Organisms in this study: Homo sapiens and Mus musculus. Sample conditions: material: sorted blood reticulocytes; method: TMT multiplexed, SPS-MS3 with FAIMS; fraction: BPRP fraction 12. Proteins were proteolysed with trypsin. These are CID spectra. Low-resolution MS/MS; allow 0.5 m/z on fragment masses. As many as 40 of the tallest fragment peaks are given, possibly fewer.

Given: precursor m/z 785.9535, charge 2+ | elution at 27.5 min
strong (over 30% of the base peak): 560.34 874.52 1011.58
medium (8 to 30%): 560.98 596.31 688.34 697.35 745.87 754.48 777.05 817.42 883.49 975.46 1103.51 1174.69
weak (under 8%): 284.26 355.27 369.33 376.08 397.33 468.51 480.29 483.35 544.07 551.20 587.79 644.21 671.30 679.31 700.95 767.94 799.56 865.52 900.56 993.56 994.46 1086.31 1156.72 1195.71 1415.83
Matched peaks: y3 560.34, b10 1011.58, y6 874.52, y7 975.46, b9 883.49, parent-H2O++ 777.05, y4 688.34, y9 1174.69, b7 697.35, y8 1103.51, b8 754.48, y5 817.42, b6 596.31, b7-H2O 679.31, b9-H2O 865.52, b10-NH3 994.46, a4 369.33, b4 397.33, b5 468.51, b10-H2O 993.56, b12 1195.71, y9-H2O 1156.72, y11++ 700.95, y5-H2O 799.56, y9++ 587.79, b3 284.26, y1 376.08, y4-NH3 671.30
Proposed sequence: VALIAQTGEQPSK[TMT6plex] 99%
PTMs: a TMT 6/10/11-plex tag on K13 | Theoretical neutral mass: 1569.8929 Da | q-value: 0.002 | Source protein: Protein 4.2 (Epb42, P49222) | Location: 59-71 | Species: Mus musculus | Measured neutral mass: 1569.892 Da | Order not fixed by the main ion series: V1-A2, P11-S12